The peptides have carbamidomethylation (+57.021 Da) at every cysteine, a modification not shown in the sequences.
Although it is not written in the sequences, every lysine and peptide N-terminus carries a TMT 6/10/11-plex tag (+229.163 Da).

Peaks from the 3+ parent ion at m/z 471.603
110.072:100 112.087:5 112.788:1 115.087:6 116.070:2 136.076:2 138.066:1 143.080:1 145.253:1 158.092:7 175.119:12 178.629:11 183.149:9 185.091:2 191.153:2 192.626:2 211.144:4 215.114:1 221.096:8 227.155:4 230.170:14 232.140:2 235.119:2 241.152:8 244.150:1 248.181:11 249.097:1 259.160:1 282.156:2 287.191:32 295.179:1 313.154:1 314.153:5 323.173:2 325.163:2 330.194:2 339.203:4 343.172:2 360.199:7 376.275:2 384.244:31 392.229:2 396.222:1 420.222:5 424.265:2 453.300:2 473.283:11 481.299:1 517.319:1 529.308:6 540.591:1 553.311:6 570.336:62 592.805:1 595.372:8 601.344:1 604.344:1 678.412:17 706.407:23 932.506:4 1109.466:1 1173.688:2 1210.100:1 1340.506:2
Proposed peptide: GPPPQHPLQGR 99%
Modified residues: only the fixed ones | Elemental formula: C60[13C]4H102N19[15N]O16 | Calculated mass: 1411.7887 Da | Explained intensity: 77%
Matched peaks:
110.072 100 Imm-H
112.087 5 Imm-R-NH3
112.788 1 unassigned
115.087 6 unassigned
116.070 2 unassigned
136.076 2 unassigned
138.066 1 unassigned
143.080 1 unassigned
145.253 1 unassigned
158.092 7 y1-NH3
175.119 12 y1
178.629 11 unassigned
183.149 9 internal PL-CO
185.091 2 unassigned
191.153 2 unassigned
192.626 2 unassigned
211.144 4 internal PL
215.114 1 y2-NH3
221.096 8 unassigned
227.155 4 unassigned
230.170 14 intact tag
232.140 2 y2
235.119 2 internal HP
241.152 8 unassigned
244.150 1 unassigned
248.181 11 unassigned
249.097 1 unassigned
259.160 1 unassigned
282.156 2 unassigned
287.191 32 b1
295.179 1 unassigned
313.154 1 unassigned
314.153 5 unassigned
323.173 2 internal PPQ
325.163 2 unassigned
330.194 2 unassigned
339.203 4 internal PLQ
343.172 2 y3-NH3
360.199 7 y3
376.275 2 unassigned
384.244 31 b2
392.229 2 unassigned
396.222 1 internal PLQG
420.222 5 internal PPPQ
424.265 2 unassigned
453.300 2 a3
473.283 11 y4
481.299 1 b3
517.319 1 unassigned
529.308 6 unassigned
540.591 1 unassigned
553.311 6 y5-NH3
570.336 62 y5
592.805 1 unassigned
595.372 8 unassigned
601.344 1 unassigned
604.344 1 unassigned
678.412 17 a5
706.407 23 b5
932.506 4 y8
1109.466 1 unassigned
1173.688 2 unassigned
1210.100 1 unassigned
1340.506 2 unassigned

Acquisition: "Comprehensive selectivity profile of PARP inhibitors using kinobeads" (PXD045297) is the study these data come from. Sample species: Homo sapiens. Peptides were generated by digestion with trypsin.